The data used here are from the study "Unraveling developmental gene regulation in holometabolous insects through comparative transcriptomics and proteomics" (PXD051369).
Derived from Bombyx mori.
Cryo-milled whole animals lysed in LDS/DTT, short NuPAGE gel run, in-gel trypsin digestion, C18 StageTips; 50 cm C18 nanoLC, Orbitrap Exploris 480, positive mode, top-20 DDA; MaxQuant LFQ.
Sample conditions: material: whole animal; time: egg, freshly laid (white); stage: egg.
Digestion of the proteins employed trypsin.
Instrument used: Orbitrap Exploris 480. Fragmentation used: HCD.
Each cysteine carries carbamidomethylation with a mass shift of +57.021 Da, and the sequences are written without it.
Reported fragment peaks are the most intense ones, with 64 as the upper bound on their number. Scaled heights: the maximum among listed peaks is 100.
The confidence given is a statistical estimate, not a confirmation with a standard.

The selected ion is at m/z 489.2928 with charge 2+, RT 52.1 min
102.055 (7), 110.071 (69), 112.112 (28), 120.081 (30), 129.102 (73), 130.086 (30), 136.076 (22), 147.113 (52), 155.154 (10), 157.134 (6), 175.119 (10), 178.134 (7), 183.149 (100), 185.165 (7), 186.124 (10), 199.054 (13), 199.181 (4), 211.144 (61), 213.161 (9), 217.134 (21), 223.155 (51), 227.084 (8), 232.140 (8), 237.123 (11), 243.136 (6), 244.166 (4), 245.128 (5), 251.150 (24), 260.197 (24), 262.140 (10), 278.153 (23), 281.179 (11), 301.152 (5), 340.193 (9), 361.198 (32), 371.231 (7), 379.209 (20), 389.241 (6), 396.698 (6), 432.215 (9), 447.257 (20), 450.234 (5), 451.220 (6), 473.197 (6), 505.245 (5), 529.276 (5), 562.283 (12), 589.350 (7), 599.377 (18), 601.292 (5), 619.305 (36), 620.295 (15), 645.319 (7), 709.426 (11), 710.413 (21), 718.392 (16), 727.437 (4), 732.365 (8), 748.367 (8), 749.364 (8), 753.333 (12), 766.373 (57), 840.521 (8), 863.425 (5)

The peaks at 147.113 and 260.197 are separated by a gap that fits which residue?
The gap is 113.084, which matches leucine or isoleucine (L/I), residue mass 113.084.

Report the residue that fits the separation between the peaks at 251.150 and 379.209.
The interval measures 128.059 and matches glutamine (Q), residue mass 128.059.

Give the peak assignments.
147.113  y1
260.197  y2
389.241  y3
599.377  y5
727.437  y6
840.521  y7
251.150  b2
379.209  b3
589.350  b5
718.392  b6
129.102  y1-H2O
130.086  y1-NH3
371.231  y3-H2O
709.426  y6-H2O
710.413  y6-NH3
361.198  b3-H2O
223.155  a2
102.055  Imm-E
110.071  Imm-H

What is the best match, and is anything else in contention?
HIQPIELK [0.99]

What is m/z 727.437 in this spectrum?
The signal at m/z 727.437 is annotated y6: the last 6 residues (QPIELK), charge 1+.

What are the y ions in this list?
y1, y2, y3, y5, y6 and y7.